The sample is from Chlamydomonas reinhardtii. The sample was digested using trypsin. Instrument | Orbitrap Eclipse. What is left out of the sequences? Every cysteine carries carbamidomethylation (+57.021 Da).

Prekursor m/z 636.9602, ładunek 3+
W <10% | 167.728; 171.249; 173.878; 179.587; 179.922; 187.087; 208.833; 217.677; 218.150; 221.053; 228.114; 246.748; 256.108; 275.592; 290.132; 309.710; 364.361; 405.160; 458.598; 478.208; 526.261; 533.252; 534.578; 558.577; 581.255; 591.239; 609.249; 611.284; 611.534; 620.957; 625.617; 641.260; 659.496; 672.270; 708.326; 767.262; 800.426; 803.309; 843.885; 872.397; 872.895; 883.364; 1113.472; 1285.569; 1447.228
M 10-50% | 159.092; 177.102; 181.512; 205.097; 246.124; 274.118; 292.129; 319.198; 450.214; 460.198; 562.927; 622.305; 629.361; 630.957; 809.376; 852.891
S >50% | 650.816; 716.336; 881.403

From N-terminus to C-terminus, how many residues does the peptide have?
18 residues long.

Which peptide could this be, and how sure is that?
FGSWMGGDRDGNPNVTAK
Reliability: near certain

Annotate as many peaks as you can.
imm(W) = 159.092, a2 = 177.102, b2-18 = 187.087, b2 = 205.097, y2 = 218.150, b3-18 = 274.118, b3 = 292.129, y3 = 319.198, internal SWM = 405.160, a4 = 450.214, b4-18 = 460.198, b4 = 478.208, a5 = 581.255, b5-18 = 591.239, b5 = 609.249, y12^2 = 622.305, y6 = 629.361, p-18^3 = 630.957, y13^2 = 650.816, y14^2 = 716.336, y8 = 800.426, y15^2 = 809.376, y16-18^2 = 843.885, y16^2 = 852.891, y17-18^2 = 872.397, y17^2 = 881.403

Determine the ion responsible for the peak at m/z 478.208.
The peak at m/z 478.208 comes from b4, that is, the first 4 residues (FGSW), charge 1+.